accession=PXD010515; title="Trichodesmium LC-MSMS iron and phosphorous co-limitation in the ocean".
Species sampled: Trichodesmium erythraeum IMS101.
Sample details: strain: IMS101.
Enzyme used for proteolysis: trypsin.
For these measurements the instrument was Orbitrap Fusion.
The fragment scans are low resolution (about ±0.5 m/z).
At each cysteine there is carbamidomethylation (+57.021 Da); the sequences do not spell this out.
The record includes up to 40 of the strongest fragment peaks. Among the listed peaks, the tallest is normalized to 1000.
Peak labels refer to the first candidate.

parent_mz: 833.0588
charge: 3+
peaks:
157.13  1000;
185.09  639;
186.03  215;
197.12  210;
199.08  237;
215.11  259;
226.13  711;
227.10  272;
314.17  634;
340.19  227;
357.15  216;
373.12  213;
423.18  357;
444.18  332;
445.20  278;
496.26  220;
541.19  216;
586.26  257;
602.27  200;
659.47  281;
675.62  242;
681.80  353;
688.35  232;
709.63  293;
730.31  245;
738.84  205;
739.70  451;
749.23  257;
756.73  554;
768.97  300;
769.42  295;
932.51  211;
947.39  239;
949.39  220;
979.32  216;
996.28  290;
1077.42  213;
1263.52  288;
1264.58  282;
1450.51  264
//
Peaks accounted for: y3 423.18, y6 688.35, y8 949.39, y9 1077.42, y16^2 979.32, b2 185.09, b3 314.17, b5 541.19, b10^2 586.26, y8-NH3 932.51, a2 157.13, b7-NH3 or y12-NH3^2 749.23
Candidate: AIELNPQFAWSYQNM[Oxidation]GHAFEK - highly likely, 90%
Modified residues: oxidation on M15 | Molecular formula: C114H161N29O33S | Calculated mass: 2496.1532 Da | Matched intensity: 35% | Taxon: Trichodesmium erythraeum | Precursor neutral mass: 2496.155 Da